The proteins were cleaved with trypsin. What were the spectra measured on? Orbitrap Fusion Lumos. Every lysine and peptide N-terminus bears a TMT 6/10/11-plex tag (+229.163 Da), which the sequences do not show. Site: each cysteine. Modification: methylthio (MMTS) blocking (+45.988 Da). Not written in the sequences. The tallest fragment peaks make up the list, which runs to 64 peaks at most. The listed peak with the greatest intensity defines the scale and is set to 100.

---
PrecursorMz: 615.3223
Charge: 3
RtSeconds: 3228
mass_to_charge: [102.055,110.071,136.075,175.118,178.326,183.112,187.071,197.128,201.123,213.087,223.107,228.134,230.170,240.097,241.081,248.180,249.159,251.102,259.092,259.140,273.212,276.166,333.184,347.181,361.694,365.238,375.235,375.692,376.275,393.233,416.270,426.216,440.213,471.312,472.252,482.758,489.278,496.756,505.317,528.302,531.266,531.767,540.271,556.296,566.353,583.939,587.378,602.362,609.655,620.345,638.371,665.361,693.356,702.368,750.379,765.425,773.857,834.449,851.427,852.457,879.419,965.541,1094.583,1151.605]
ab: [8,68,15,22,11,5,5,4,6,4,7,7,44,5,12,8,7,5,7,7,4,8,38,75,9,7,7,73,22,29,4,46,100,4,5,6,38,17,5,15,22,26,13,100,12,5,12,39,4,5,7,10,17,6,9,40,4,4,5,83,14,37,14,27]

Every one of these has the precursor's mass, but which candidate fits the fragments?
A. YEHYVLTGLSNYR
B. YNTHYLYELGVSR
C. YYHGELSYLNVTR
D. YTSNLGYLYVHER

Best fit: C

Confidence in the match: almost certain, 99%
What each peak is:
mz,ion
102.06,Imm-E
110.07,Imm-H
136.08,Imm-Y
175.12,y1
183.11,int LS-H2O
187.07,int GE
201.12,int LS
223.11,int SY-CO
228.13,int LN
230.17,cleaved tag
251.10,int SY
259.14,y2-NH3
276.17,y2
347.18,b3 2+
365.24,a1
375.24,y3
375.69,b4 2+
393.23,b1
440.21,b5 2+
472.25,y4-NH3
489.28,y4
496.76,b6 2+
528.30,a2
531.27,b7-H2O 2+
531.77,b7-H2O 2+ M+1
540.27,b7 2+
556.30,b2
602.36,y5
665.36,a3
693.36,b3
750.38,b4
765.43,y6
834.45,y7-H2O
851.43,a5
852.46,y7
879.42,b5
965.54,y8
1094.58,y9
1151.61,y10